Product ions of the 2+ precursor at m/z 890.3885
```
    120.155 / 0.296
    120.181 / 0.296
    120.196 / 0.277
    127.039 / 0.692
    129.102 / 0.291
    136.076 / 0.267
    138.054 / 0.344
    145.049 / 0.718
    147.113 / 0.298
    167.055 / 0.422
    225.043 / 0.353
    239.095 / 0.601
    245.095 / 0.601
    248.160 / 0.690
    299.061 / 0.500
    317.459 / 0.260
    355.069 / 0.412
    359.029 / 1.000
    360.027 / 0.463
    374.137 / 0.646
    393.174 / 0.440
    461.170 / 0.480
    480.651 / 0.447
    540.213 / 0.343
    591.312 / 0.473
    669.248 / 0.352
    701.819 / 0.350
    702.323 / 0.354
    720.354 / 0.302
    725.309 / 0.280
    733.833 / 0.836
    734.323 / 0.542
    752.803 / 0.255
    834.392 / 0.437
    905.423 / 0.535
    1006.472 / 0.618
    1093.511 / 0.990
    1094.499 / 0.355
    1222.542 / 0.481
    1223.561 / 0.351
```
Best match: EPSPM(+15.99)ESTANETNQTK
Match probability: 0.99
Could also be: none close
Elemental formula: C70H114N20O32S | Monoisotopic mass: 1778.7629 Da | Mass error: -0.2 ppm | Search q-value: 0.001
Explained peaks:
129.102  y1-H2O
147.113  y1
248.160  y2
374.137  PM(+15.99)E internal
393.174  b4-H2O
461.170  SPM(+15.99)E internal
540.213  b5-H2O
591.312  y5
669.248  b6-H2O
720.354  y6
725.309  y13-NH3²⁺
733.833  y13²⁺
834.392  y7
905.423  y8
1006.472  y9
1093.511  y10
1222.542  y11

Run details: The sample was prepared from Drosophila melanogaster. For digestion, trypsin was used. Fragmentation by HCD; spectra measured on Q Exactive.